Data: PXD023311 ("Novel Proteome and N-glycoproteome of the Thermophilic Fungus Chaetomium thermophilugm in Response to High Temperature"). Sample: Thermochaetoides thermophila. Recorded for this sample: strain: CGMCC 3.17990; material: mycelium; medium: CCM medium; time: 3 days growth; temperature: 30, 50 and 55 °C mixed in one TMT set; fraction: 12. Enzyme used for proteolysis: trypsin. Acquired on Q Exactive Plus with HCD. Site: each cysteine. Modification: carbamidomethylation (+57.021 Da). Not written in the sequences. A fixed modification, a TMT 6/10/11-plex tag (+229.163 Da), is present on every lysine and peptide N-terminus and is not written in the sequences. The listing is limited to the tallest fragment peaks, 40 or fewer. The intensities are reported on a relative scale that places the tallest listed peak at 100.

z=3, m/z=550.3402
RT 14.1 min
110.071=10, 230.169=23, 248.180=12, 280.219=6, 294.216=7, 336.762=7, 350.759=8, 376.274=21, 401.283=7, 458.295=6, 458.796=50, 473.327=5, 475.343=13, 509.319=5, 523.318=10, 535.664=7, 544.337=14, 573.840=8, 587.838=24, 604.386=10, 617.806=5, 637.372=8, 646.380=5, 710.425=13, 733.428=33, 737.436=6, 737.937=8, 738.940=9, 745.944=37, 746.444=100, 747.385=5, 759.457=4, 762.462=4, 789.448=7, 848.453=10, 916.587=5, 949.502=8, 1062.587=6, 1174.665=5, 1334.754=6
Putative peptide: KLTDEEVK (almost certain, 99%)
Modified residues: only the fixed ones
Monoisotopic mass: 1648.0016 Da
Matched intensity: 49%
Taxon: Chaetomium thermophilum
Ion assignments:
y1: 376.27
y2: 475.34
y3: 604.39
y4: 733.43
y5: 848.45
y6: 949.50
y7: 1062.59
b1 2+: 294.22
b2 2+: 350.76
b3 2+: 401.28
b4: 916.59
b4 2+: 458.80
b5 2+: 523.32
b6: 1174.67
b6 2+: 587.84
b7 2+: 637.37
prec-H2O 3+: 544.34
whole tag: 230.17